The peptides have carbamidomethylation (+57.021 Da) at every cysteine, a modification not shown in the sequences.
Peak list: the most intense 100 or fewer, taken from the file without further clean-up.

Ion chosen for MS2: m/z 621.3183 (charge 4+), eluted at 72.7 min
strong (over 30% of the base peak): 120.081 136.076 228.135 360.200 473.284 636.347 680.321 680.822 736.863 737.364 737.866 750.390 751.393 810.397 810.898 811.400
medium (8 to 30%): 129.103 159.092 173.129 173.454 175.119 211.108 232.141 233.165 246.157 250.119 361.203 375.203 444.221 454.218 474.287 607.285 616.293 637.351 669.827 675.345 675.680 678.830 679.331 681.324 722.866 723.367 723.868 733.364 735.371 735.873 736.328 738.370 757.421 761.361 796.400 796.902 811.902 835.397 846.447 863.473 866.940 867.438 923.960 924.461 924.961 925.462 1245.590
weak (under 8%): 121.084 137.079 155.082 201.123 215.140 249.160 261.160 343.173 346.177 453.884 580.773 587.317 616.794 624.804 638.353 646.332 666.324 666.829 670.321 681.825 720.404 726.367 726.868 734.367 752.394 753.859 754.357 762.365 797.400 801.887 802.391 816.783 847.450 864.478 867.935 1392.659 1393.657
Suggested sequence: VQFKEEFDHAQIFINYLNAR
Probability correct: 99%
Theoretical neutral mass: 2481.2441 Da
Backbone bonds with an ion: 13 of 19
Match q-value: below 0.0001
Fragment matches: 736.863 [b12++]; 360.200 [y3]; 750.390 [y6]; 120.081 [immonium F]; 680.321 [b11++]; 473.284 [y4]; 737.364 [b12++ iso1]; 136.076 [immonium Y]; 680.822 [b11++ iso1]; 810.397 [b13++]; 636.347 [y5]; 810.898 [b13++ iso1]; 228.135 [b2]; 737.866 [b12++ iso2]; 811.400 [b13++ iso2]; 751.393 [y6 iso1]; 681.324 [b11++ iso2]; 924.461 [b15++ iso1]; 923.960 [b15++]; 474.287 [y4 iso1]; 637.351 [y5 iso1]; 733.364 [y6-NH3]; 175.119 [y1]; 361.203 [y3 iso1]; 846.447 [y7-NH3]; 866.940 [b14++]; 867.438 [b14++ iso1]; 863.473 [y7]; 924.961 [b15++ iso2]; 607.285 [b10-H2O++]; 616.293 [b10++]; 211.108 [b2-NH3]; 811.902 [b13++ iso3]; 246.157 [y2]; 375.203 [b3]; 738.370 [b12++ iso3]; 233.165 [internal-IF-CO]; 454.218 [b11+++ iso1]; 925.462 [b15++ iso3]; 734.367 [y6-NH3 iso1]; 343.173 [y3-NH3]; 453.884 [b11+++]; 121.084 [immonium F iso1]; 864.478 [y7 iso1]; 137.079 [immonium Y iso1]; 847.450 [y7-NH3 iso1]; 261.160 [internal-IF]; 616.794 [b10++ iso1]; 867.935 [b14++ iso2]; 801.887 [b13-NH3++]; 681.825 [b11++ iso3]; 752.394 [y6 iso2]; 802.391 [b13-NH3++ iso1]; 580.773 [b9++]; 638.353 [y5 iso2]

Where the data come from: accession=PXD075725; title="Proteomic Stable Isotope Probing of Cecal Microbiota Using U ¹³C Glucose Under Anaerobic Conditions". Conditions of this sample: organism: mouse cecal microbiota; treatment: 100% U-13C glucose labelling; medium: deoxygenated M9 medium with 0.3 g/L sodium thioglycolate; setting: anaerobic incubation. Protein cleavage by trypsin. Fragment spectra were generated by HCD and measured on Orbitrap Fusion Lumos.